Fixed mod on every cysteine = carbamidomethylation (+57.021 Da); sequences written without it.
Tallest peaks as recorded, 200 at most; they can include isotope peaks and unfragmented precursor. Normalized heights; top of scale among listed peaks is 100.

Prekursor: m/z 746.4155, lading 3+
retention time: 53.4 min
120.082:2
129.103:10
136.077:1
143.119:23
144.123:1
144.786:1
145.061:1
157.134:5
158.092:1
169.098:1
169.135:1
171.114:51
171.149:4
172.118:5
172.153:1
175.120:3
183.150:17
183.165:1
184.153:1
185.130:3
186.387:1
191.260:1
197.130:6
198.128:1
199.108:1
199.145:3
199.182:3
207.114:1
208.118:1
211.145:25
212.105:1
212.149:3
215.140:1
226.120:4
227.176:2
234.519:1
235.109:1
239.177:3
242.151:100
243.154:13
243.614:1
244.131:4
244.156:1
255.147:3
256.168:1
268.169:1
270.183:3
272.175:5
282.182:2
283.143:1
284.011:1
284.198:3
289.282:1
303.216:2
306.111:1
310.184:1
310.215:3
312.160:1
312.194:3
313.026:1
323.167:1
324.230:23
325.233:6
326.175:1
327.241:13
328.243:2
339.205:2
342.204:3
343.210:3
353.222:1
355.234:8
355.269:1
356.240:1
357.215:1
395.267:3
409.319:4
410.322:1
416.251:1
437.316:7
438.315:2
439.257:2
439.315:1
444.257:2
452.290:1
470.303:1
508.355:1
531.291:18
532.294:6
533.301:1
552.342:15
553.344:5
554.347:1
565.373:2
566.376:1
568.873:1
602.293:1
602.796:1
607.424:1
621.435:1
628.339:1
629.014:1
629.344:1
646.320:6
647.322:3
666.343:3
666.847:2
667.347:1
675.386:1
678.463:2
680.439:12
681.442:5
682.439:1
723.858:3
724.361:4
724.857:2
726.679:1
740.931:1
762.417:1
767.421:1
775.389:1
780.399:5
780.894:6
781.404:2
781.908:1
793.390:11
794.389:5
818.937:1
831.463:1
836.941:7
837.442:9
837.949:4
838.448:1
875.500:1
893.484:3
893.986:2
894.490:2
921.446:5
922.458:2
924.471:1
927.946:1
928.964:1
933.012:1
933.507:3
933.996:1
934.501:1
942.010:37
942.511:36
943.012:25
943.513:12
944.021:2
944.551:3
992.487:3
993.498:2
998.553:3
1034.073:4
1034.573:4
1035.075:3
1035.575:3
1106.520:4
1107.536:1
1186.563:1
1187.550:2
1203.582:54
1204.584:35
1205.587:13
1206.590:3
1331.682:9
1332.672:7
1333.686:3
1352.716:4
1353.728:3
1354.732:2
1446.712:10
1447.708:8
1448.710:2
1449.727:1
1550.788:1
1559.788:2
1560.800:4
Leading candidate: AVALPLLLDKPNAQFDSTAPR
Probability: 0.99
Elemental formula: C101H165N27O30 | Mass error: +1.4 ppm | Backbone bonds with an ion: 19 of 20 | Protein match: Galactosylgalactosylxylosylprotein 3-beta-glucuronosyltransferase 3 (B3GAT3, O94766) | Location: 257-277 | Measured neutral mass: 2236.225 Da | Residues whose order the peaks leave open: A1-V2
Peak labels:
immonium F	120.08
a_2	143.12
a_2+i	144.12
int AL-CO	157.13
y_1-NH3	158.09
int AP	169.10
b_2	171.11
b_2+i	172.12
y_1	175.12
int LP-CO	183.15
int LP-CO+i	184.15
int AL	185.13
int LL-CO	199.18
int LP	211.15
int PN	212.11
int LP+i	212.15
int LL	227.18
b_3	242.15
b_3+i	243.15
int DK	244.13
b_3+2i	244.16
y_2-NH3	255.15
y_2	272.18
int ALP	282.18
int PNA	283.14
int VAL	284.20
int LPL	324.23
int LPL+i	325.23
a_4	327.24
a_4+i	328.24
int LLD	342.20
y_3	343.21
b_4	355.23
b_4+i	356.24
int LDK	357.22
int ALPL	395.27
int LPLL	437.32
int LPLL+i	438.32
int LPLL+2i	439.32
y_4	444.26
b_5	452.29
int LLDK	470.30
y_5	531.29
y_5+i	532.29
y_5+2i	533.30
int PLLLD	552.34
int PLLLD+i	553.34
int PLLLD+2i	554.35
b_6	565.37
b_6+i	566.38
y_11^2	602.29
y_11^2+i	602.80
y_6	646.32
y_6+i	647.32
y_12^2	666.34
y_12^2+i	666.85
y_12^2+2i	667.35
b_7	678.46
int PLLLDK	680.44
int PLLLDK+i	681.44
int PLLLDK+2i	682.44
y_13^2	723.86
y_13^2+i	724.36
y_13^2+2i	724.86
y_14^2	780.40
y_14^2+i	780.89
y_7	793.39
y_7+i	794.39
y_15^2	836.94
y_15^2+i	837.44
y_15^2+2i	837.95
y_15^2+3i	838.45
y_16^2	893.48
y_16^2+i	893.99
y_16^2+2i	894.49
y_8	921.45
y_17-H2O^2	933.01
y_17^2	942.01
y_17^2+i	942.51
y_17^2+2i	943.01
y_17^2+3i	943.51
y_9	992.49
y_9+i	993.50
y_18^2	998.55
y_19^2	1034.07
y_19^2+i	1034.57
y_19^2+2i	1035.08
y_19^2+3i	1035.58
y_10	1106.52
y_11-NH3	1186.56
y_11	1203.58
y_11+i	1204.58
y_11+2i	1205.59
y_11+3i	1206.59
y_12	1331.68
y_13	1446.71
y_13+i	1447.71
y_13+2i	1448.71
y_14	1559.79

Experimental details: Taxonomy: Homo sapiens. The spectra were recorded with HCD fragmentation.